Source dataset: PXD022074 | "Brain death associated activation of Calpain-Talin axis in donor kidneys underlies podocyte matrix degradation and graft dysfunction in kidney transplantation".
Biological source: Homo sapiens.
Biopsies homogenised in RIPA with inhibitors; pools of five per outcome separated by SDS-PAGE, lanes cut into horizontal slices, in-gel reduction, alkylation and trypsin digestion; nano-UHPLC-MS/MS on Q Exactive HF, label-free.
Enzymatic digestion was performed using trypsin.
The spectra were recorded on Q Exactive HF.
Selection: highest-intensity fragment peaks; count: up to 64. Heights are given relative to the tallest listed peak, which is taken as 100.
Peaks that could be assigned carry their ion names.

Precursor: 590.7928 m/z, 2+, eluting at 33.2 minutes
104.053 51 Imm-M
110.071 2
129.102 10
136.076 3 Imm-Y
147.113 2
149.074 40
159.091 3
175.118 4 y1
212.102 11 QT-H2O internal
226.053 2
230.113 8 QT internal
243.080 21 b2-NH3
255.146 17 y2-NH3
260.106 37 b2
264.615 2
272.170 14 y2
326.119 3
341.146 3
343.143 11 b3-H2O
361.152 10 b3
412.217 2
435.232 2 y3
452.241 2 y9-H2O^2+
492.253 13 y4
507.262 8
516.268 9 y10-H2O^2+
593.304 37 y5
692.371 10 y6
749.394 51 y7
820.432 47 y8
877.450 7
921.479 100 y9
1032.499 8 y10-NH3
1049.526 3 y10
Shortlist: {"MQTAGVTGYPR": 0.99}
Modified residues: none | Formula: C50H81N15O16S | Precursor mass error: +0.3 ppm | Bond coverage: 10 of 10 | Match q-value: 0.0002 | Protein: Mitochondrial coenzyme A transporter SLC25A42 (SLC25A42, Q86VD7) | Observed mass: 1179.571 Da | Residues whose order the peaks leave open: none